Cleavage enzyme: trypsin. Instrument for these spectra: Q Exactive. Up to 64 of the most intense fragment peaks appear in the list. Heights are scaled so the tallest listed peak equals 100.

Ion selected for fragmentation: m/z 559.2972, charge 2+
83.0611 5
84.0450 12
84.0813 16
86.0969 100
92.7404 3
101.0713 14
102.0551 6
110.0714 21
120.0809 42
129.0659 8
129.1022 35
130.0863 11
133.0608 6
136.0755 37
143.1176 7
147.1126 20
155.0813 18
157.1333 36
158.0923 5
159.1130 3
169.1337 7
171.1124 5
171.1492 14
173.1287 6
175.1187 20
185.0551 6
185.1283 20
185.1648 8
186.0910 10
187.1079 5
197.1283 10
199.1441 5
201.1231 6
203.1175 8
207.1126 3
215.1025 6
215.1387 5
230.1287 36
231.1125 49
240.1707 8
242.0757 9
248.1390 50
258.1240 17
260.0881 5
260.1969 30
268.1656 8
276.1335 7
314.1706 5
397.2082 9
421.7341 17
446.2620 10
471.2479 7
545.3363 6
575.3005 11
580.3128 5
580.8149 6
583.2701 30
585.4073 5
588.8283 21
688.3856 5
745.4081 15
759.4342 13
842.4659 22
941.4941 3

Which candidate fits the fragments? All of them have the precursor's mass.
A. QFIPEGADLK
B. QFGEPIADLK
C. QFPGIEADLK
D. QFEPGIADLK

(C)
b and y ions matched to peaks: 6 for A, 6 for B, 9 for C and 6 for D.

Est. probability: 99%
Identified fragments: immonium E-H2O 84.0450 | immonium K-NH3 84.0813 | immonium L/I 86.0969 | a1 101.0713 | immonium E 102.0551 | immonium F 120.0809 | y1-H2O 129.1022 | y1-NH3 130.0863 | y1 147.1126 | a2 248.1390 | b2-H2O 258.1240 | y2 260.1969 | int(PGI) 268.1656 | b2 276.1335 | int(IEA) 314.1706 | int(PGIE) 397.2082 | y8++ 421.7341 | y4 446.2620 | y5 575.3005 | int(PGIEAD) 583.2701 | y6 688.3856 | y7 745.4081 | y8 842.4659